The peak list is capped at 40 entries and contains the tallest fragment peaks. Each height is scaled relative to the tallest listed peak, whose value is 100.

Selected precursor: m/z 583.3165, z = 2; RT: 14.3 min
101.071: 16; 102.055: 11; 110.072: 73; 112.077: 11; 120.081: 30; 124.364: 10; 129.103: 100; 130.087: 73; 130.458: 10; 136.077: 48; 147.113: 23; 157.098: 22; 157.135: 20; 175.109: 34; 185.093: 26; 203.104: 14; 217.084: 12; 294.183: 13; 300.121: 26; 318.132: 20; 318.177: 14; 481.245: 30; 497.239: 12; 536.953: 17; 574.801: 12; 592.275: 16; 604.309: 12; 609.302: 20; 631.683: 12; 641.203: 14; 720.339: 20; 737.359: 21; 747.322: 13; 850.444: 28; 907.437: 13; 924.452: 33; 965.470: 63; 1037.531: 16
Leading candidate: KLNSVDNTFK
Probability correct: 90%
Calculated monoisotopic mass: 1164.6139 Da | Precursor mass error: +3.9 ppm | Share of listed intensity explained: 31% | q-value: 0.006 | From protein: Phenylalanine--tRNA ligase, mitochondrial (MSF1, P08425) | Organism: Saccharomyces cerevisiae | Measured neutral mass: 1164.618 Da | Residues whose order the peaks leave open: N3-T8
Annotation: 147.113 y1, 294.183 y2, 924.452 y8, 1037.531 y9, 129.103 y1-H2O, 130.087 y1-NH3, 574.801 p-NH3 2+, 120.081 immonium F
Probable second peptide in the scan: TTDLQQYGNK, 2+, precursor 584.29. Ions: 203.104 b2, 318.132 b3, 318.177 y3, 609.302 y5, 737.359 y6, 850.444 y7, 965.470 y8

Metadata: Sample source (organism): Saccharomyces cerevisiae. Recorded for this sample: material: mitochondria; genotype: wild type; method: Orbitrap Exploris 480, DDA positive mode. Proteolytic enzyme: trypsin. Dissociation method: HCD.